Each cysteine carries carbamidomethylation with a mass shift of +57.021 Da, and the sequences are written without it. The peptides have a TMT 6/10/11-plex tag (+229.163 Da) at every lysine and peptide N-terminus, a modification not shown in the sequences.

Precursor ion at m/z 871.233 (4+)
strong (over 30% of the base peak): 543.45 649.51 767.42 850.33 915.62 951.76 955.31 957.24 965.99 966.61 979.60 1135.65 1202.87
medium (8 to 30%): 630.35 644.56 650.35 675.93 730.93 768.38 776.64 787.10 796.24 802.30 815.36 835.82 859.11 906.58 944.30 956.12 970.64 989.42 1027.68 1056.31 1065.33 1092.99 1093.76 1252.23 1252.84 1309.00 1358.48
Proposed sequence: QELQKPDGFQSLTPTFAGVLVHIDNLR (confidence 99%)
Chemical formula: C152[13C]8H255N39[15N]2O45; Share of listed intensity explained: 64%; Bond coverage: 15 of 26; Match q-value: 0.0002; Precursor neutral mass: 3480.903 Da; Order taken from the database: Q1-K5, P6-D7, G8-Q10, P14-T15, F16-A17, N25-R27
Peak identities: y5 = 630.35; y6 = 767.42; y8 = 979.60; y10 = 1135.65; y14^2 = 776.64; y20^2 = 1092.99; b5^2 = 543.45; b7^2 = 649.51; b10^2 = 815.36; b11^2 = 859.11; b12^2 = 915.62; b13^2 = 965.99; b15^2 = 1065.33; b18^2 = 1202.87; b19^2 = 1252.23; b20^2 = 1309.00; b21^2 = 1358.48; b22^3 = 951.76; b23^3 = 989.42; b24^3 = 1027.68; b13-H2O^2 = 957.24; y6 M+1 = 768.38

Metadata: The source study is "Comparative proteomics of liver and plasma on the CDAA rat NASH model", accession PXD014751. The analysed material came from Rattus norvegicus. Recorded for this sample: strain: Han Wistar (RjHan:WI); time: 12 weeks on diet; diet: CDAA and CSAA animals mixed in one TMT plex. The proteins were cleaved with trypsin. How were the spectra acquired? On Orbitrap Fusion Lumos, using CID. Fragment m/z values are accurate only to about 0.5.